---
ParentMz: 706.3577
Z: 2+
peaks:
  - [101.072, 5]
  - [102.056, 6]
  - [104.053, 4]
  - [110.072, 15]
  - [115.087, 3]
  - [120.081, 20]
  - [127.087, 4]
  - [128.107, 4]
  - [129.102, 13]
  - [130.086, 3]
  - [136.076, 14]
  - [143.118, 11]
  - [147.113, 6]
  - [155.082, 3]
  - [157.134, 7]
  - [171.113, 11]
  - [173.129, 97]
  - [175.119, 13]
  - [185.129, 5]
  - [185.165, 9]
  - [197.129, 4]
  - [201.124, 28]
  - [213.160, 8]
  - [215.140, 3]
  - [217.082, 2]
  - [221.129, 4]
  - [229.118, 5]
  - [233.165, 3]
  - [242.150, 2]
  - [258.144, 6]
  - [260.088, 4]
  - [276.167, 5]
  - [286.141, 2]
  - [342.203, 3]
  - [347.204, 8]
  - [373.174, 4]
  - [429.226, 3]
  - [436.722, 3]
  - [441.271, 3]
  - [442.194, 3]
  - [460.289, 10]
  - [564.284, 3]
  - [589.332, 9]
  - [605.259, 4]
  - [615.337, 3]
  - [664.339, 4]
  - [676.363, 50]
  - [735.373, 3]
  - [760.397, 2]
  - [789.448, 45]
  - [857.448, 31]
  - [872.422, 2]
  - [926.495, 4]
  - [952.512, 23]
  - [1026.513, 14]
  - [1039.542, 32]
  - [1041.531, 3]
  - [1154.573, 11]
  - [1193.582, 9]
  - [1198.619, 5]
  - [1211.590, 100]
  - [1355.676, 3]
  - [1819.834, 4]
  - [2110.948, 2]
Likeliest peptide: SIGDSYLSELATR, almost certain, 99%
Chemical formula: C60H98N16O23 | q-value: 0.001 | Protein match: Ribosomal RNA large subunit methyltransferase G (rlmG, A0A144FWY2) | Position in protein: 69-81 | Measured neutral mass: 1410.701 Da
Identified fragments: 175.12 y1 | 276.17 y2 | 347.20 y3 | 460.29 y4 | 589.33 y5 | 676.36 y6 | 789.45 y7 | 952.51 y8 | 1039.54 y9 | 1154.57 y10 | 1211.59 y11 | 201.12 b2 | 258.14 b3 | 373.17 b4 | 1193.58 y11-H2O | 442.19 b5-H2O | 605.26 b6-H2O | 173.13 a2 | 143.12 internal IG-CO | 157.13 internal LA-CO | 171.11 internal IG | 185.13 internal LA | 217.08 internal SE | 260.09 internal GDS | 286.14 internal IGD | 102.06 Imm-E | 136.08 Imm-Y

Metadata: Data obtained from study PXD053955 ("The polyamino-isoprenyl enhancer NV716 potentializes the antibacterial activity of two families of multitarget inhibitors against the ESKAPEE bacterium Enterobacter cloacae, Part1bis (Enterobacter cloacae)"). Species of origin: Enterobacter cloacae. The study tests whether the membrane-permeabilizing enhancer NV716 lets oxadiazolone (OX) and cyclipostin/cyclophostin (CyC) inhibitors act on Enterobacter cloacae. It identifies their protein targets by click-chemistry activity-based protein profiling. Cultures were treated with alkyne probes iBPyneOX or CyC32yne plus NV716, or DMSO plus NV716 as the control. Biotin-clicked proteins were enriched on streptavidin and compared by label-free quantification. The peptides result from digestion with trypsin. Which instrument? Q Exactive Plus. Fragments with a clear isotope pattern were recalculated as singly charged ions.